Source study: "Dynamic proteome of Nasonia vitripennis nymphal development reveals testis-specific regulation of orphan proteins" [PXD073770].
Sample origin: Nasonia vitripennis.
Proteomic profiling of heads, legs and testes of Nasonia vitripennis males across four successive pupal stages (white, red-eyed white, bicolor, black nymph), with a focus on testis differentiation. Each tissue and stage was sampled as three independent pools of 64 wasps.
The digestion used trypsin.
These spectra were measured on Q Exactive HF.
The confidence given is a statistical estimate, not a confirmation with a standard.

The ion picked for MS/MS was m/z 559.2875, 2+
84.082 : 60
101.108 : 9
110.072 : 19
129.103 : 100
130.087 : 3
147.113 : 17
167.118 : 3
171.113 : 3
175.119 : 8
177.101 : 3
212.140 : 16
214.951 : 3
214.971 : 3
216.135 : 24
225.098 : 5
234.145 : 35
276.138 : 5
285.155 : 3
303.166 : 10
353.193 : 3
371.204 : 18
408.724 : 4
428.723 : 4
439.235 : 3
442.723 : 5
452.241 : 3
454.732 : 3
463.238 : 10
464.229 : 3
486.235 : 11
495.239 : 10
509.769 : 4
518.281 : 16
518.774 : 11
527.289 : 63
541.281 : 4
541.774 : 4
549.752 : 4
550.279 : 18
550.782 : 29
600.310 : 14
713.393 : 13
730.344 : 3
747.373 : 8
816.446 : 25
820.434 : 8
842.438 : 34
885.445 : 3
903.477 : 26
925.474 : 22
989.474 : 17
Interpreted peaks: 84.082 [imm K-NH3], 101.108 [a1], 110.072 [imm H], 129.103 [y1-H2O], 130.087 [y1-NH3], 147.113 [y1], 212.140 [b2-CH4SO], 216.135 [y2-H2O], 225.098 [int HS], 234.145 [y2], 276.138 [b2], 353.193 [y3-H2O], 371.204 [y3], 442.723 [b7²⁺], 463.238 [y8-CH4SO²⁺], 486.235 [b8²⁺], 495.239 [y8²⁺], 527.289 [p-CH4SO²⁺], 550.279 [p-H2O²⁺], 600.310 [y5], 713.393 [y6], 730.344 [b6-NH3], 747.373 [b6], 820.434 [b7-CH4SO], 842.438 [y7], 925.474 [y8-CH4SO], 989.474 [y8]
Potential peptides:
1) KM[Oxidation]EITQHSK	99%
Error: +0.6 ppm; Share of listed intensity explained: 75%; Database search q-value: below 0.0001; Source protein: 60S ribosomal protein L37a (100118269, A0A7M7IUW2); Protein positions: 87-95; Measured neutral mass: 1116.560 Da